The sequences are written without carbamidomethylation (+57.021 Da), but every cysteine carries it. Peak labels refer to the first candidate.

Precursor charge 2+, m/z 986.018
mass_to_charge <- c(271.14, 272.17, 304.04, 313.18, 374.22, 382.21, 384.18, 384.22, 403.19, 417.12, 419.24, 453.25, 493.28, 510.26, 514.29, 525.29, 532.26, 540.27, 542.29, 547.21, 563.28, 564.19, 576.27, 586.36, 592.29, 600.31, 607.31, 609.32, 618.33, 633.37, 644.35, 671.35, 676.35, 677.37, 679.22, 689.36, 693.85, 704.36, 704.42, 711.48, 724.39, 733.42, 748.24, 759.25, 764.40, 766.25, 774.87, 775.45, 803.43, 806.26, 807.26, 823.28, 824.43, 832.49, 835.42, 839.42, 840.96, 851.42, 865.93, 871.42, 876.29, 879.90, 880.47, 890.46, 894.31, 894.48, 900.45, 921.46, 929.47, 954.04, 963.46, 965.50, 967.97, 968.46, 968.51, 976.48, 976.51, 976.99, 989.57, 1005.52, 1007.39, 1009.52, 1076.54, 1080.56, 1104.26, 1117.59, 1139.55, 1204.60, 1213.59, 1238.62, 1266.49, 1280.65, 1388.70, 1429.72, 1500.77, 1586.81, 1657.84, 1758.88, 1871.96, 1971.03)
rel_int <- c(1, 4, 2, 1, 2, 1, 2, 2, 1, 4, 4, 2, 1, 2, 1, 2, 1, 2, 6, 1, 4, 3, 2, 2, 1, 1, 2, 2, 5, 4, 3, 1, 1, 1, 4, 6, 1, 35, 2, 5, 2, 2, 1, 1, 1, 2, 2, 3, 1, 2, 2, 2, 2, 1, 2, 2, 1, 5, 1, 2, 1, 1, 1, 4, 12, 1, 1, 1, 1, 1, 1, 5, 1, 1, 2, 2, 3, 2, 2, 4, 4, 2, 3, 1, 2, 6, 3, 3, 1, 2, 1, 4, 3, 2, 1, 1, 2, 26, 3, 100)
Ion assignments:
y5	563.28
b5	586.36
y6	676.35
b6	733.42
y12 2+	774.87
b7	832.49
y7	839.42
y14-NH3 2+	871.42
y8	976.48
y9	1139.55
y10	1238.62
y14	1758.88
y15	1871.96
precursor	1971.03
Best match: VLPIYFVYHYLETTGR (probable, 90%)
Chemical formula: C96H139N21O24
Matched intensity: 40%
Bond coverage: 10 of 15
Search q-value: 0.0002
Probably co-isolated: IGAAASAFYINDAATLFPR (2+), giving y2 272.17, b4 313.18, b5 384.22, y3 419.24, b7 542.29, y5 633.37, b8 689.36, y8 890.46, b10 965.50, y10 1117.59, y11 1280.65

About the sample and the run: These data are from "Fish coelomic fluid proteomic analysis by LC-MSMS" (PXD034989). Proteolysis: trypsin. Instrument | timsTOF Pro.